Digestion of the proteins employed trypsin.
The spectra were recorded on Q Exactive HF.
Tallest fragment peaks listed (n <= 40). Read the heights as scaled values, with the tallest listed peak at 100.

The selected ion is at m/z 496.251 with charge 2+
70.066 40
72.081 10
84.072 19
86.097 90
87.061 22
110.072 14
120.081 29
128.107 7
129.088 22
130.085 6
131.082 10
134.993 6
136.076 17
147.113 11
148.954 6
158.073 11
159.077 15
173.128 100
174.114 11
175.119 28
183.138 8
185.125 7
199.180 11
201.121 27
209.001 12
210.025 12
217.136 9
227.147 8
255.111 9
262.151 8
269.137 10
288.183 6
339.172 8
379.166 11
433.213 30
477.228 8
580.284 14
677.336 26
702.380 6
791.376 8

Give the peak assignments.
175.119 is y1; 262.151 is y2; 433.213 is y4; 580.284 is y5; 677.336 is y6; 339.172 is y6 2+; 791.376 is y7; 201.121 is b2; 173.128 is a2; 70.066 is immonium P; 86.097 is immonium L/I; 120.081 is immonium F

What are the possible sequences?
SINPFGNSR (near certain)

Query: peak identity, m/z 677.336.
It is y6 at m/z 677.336: the last 6 residues (PFGNSR), charge 1+.

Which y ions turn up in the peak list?
y1, y2, y4, y5, y6 and y7.